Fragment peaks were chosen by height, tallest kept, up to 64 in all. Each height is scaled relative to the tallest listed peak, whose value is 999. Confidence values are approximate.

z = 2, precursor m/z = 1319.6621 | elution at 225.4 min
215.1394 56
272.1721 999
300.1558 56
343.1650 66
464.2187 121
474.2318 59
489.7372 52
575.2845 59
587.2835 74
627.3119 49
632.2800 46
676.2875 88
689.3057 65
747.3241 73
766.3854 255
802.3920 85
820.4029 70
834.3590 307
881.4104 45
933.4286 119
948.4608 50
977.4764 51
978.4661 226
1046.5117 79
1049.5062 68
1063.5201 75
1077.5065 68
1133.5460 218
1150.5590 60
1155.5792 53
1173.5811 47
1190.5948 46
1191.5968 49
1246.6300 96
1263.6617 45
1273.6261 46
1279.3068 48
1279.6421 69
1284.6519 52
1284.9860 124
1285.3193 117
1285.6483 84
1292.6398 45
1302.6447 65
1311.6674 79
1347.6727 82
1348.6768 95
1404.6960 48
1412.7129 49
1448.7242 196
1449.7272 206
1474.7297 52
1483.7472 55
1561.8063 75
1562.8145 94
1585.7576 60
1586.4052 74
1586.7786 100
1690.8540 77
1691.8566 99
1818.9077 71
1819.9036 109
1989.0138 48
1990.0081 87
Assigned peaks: [(272.1721, "y2 +PR"), (474.2318, "y4 +SD"), (676.2875, "y6 +SD"), (747.3241, "y7 +A"), (834.3590, "y8 +S"), (933.4286, "y9 +V"), (1046.5117, "y10 +L"), (1133.5460, "y11 +S"), (1246.6300, "y12 +L"), (1347.6727, "y13 +T"), (1448.7242, "y14 +T"), (1561.8063, "y15 +I"), (1690.8540, "y16 +E"), (1818.9077, "y17 +Q"), (1989.0138, "y19 +GL"), (215.1394, "b2 +TL"), (820.4029, "b8"), (948.4608, "b9 +Q"), (1077.5065, "b10 +E"), (1190.5948, "b11 +I"), (689.3057, "b7-18"), (802.3920, "b8-18"), (1273.6261, "b12-18"), (1049.5062, "a10"), (1191.5968, "b11 13C"), (1348.6768, "y13 13C"), (1449.7272, "y14 13C"), (1562.8145, "y15 13C"), (1691.8566, "y16 13C"), (1819.9036, "y17 13C"), (1990.0081, "y19 13C")]
What it could be: {"TLFC[+57.0215]GAGLQEITTLSLVSASDSDPR": "confident"}
Modified residues: carbamidomethylation on C4
Molecular formula: C112H184N30O41S
Precursor mass error: +5.3 ppm
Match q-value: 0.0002
Order not fixed by the main ion series: T1-L2, F3-A6, G7-L8, S20-D21, S22-D23, P24-R25

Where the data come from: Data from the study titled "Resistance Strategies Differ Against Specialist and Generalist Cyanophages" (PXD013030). Recorded for this sample: organism: Synechococcus; treatment: cyanophage infection. Enzyme: trypsin. Acquired on Q Exactive with HCD.